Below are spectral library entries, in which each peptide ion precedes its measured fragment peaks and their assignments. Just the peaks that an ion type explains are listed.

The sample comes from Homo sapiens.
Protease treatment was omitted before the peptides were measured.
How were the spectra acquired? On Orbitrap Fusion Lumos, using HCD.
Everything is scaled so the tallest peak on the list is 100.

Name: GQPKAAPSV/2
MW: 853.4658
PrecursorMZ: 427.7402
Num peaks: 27
118.086 19 y1
158.092 3 a2
169.061 60 b2-NH3
185.092 7 internal-PS
186.087 53 b2
205.118 7 y2
226.155 20 internal-PK
271.176 4 internal-KAA
284.160 4 y3-H2O
297.192 10 internal-PKA
302.171 36 y3
326.194 6 y7-H2O^2+
335.200 12 y7^2+
368.229 61 internal-PKAA
373.208 11 y4
465.282 7 internal-PKAAP
482.273 5 b5
525.316 4 a6
536.283 5 b6-NH3
552.314 27 internal-PKAAPS
553.310 33 b6
572.340 5 y6
651.383 14 y7-H2O
669.393 100 y7
719.385 5 b8-H2O
720.373 3 b8-NH3
737.394 8 b8
Estimated probability: 99%

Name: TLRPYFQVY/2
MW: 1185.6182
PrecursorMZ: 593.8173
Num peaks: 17
120.081 53 immonium F
136.076 38 immonium Y
182.081 47 y1
187.144 12 a2
215.139 9 b2
281.149 14 y2
371.241 12 b3
389.715 13 b6^2+
453.744 18 b7^2+
631.358 22 b5
750.431 7 a6
778.427 39 b6
878.488 18 a7
906.484 100 b7
972.490 8 y7
977.553 26 a8
1005.551 18 b8
Estimated probability: 99%